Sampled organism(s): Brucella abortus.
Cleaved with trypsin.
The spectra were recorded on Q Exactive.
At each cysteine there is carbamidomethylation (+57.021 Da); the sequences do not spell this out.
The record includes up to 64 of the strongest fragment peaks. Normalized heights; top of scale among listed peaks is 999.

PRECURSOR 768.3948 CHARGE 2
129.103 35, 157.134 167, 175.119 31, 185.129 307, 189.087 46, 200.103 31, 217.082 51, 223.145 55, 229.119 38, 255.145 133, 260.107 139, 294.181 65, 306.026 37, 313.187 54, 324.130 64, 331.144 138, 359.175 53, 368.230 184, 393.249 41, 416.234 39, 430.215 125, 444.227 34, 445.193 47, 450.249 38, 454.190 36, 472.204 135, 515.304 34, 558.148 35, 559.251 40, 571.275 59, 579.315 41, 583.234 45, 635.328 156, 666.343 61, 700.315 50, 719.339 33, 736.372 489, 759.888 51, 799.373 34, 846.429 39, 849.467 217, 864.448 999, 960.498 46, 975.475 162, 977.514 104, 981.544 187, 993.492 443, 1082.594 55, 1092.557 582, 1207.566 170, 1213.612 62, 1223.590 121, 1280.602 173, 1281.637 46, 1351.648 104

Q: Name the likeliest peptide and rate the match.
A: IAAGMVEPTSGEVFK [99%]

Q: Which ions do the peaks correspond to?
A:
864.45  y8
1092.56  y10
993.49  y9
185.13  b2
157.13  a2
975.48  y9-H2O
260.11  int AGM
331.14  int AAGM
472.20  int PTSGE
1223.59  y11
1351.65  y13
294.18  y2
666.34  y6
571.28  int PTSGEV
313.19  b4
359.18  int AGMV
759.89  precursor-NH3(2+)
189.09  int TS
579.32  y5
393.25  y3
416.23  a5
846.43  y8-H2O
229.12  int VE
129.10  y1-H2O
444.23  b5
200.10  int AAG

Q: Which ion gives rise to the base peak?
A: Peak at m/z 864.448, assigned y8: the last 8 residues (PTSGEVFK), charge 1+.